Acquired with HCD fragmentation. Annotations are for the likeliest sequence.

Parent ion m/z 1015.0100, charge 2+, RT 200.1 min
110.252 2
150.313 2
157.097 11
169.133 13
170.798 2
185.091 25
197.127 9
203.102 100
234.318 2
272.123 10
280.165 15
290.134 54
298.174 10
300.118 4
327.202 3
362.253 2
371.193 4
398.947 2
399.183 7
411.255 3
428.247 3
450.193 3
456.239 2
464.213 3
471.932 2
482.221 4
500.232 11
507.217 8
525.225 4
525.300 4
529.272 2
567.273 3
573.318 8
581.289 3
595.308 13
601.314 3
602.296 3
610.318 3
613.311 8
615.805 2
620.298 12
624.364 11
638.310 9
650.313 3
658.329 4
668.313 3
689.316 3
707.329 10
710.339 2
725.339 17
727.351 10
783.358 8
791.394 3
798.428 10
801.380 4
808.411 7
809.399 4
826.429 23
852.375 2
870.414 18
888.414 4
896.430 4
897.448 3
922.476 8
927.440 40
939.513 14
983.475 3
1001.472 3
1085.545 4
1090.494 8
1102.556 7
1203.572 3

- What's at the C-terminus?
  Serine (S).

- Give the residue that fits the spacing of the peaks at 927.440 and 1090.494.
  Between the peaks lies a gap of 163.054, matching tyrosine (Y), for which the residue mass is 163.063.

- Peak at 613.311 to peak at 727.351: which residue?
  Between the peaks lies a gap of 114.040, matching asparagine (N), for which the residue mass is 114.043.

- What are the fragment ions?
  y2 +PS: 203.102
y3 +S: 290.134
y6 +PTI: 601.314
y7 +G: 658.329
y9 +PD: 870.414
y10 +G: 927.440
y11 +Y: 1090.494
y12 +L: 1203.572
b3 +SDP: 300.118
b4 +V: 399.183
b5 +T: 500.232
b6 +L: 613.311
b7 +N: 727.351
b8 +V: 826.429
b9 +L: 939.513
b10 +Y: 1102.556
y2-H2O: 185.091
b5-H2O: 482.221
b6-H2O: 595.308
b7-NH3: 710.339
b8-H2O: 808.411
b8-NH3: 809.399
b9-NH3: 922.476
b10-NH3: 1085.545
a3: 272.123
a4: 371.193
a8: 798.428
internal-PV-CO: 169.133
internal-PV: 197.127
internal-PVT-H2O: 280.165
internal-PVT: 298.174
internal-LNV: 327.202
internal-PVTL: 411.255
internal-VTLN: 428.247
internal-PVTLN: 525.300
internal-PDGPTI: 581.289
internal-PVTLNV: 624.364

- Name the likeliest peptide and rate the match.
    SDPVTLNVLYGPDGPTISPS [0.99]

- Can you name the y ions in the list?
  y2, y3, y6, y7, y9, y10, y11 and y12.

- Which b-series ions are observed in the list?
  b3, b4, b5, b6, b7, b8, b9 and b10.

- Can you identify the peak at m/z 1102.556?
  That peak, m/z 1102.556, is b10: the first 10 residues (SDPVTLNVLY), charge 1+.